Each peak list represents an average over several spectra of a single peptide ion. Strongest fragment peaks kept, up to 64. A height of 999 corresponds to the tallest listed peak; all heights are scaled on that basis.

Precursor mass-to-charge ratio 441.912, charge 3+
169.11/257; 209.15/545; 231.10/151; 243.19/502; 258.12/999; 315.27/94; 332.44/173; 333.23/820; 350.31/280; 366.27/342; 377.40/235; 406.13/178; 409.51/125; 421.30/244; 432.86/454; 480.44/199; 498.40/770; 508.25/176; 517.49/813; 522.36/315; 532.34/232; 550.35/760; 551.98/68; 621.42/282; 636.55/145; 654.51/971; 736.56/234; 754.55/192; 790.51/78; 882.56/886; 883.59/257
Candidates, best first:
* AWALEVHALWK - 99%
Modified residues: none
Monoisotopic mass: 1322.7135 Da
Residues the ladder does not order: A1-W2, A8-L9, W10-K11
Identified fragments: b2 (258.12); y2-H2O (315.27); y2 (333.23); y6++ (377.40); y8++ (498.40); y4 (517.49); y5 (654.51); y6-NH3 (736.56); y7 (882.56); y7 M+1 (883.59)

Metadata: Source organism: Zea mays. Fragmentation technique: HCD. The fragment scans are low resolution (about ±0.5 m/z).